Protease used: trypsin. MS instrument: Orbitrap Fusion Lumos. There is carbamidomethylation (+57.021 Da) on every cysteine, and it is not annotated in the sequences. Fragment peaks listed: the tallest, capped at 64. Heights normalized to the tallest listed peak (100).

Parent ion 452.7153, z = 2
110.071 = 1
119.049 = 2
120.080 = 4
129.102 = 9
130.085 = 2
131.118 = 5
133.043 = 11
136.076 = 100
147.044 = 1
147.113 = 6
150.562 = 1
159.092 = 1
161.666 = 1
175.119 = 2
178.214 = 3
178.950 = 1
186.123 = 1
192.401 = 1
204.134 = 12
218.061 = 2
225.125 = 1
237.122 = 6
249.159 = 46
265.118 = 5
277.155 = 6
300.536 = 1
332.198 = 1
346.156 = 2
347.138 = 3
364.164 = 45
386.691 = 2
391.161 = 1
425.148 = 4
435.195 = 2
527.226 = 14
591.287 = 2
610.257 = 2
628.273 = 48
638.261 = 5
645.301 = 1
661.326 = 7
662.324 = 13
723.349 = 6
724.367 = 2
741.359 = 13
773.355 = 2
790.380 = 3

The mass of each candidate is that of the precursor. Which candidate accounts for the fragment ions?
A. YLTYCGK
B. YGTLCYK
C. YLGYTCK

YLTYCGK, labeled A. Matching b and y ions: 7 for A, 2 for B and 4 for C.

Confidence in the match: high, 99%
Annotation:
mz,ion
129.10,y1-H2O
130.09,y1-NH3
133.04,immonium C(cam)
136.08,immonium Y
147.11,y1
186.12,y2-H2O
204.13,y2
218.06,int CG
237.12,int TY-CO
249.16,a2
265.12,int TY
277.16,b2
346.16,y3-H2O
347.14,y3-NH3
364.16,y3
425.15,int TYC
527.23,y4
628.27,y5
723.35,y6-H2O
741.36,y6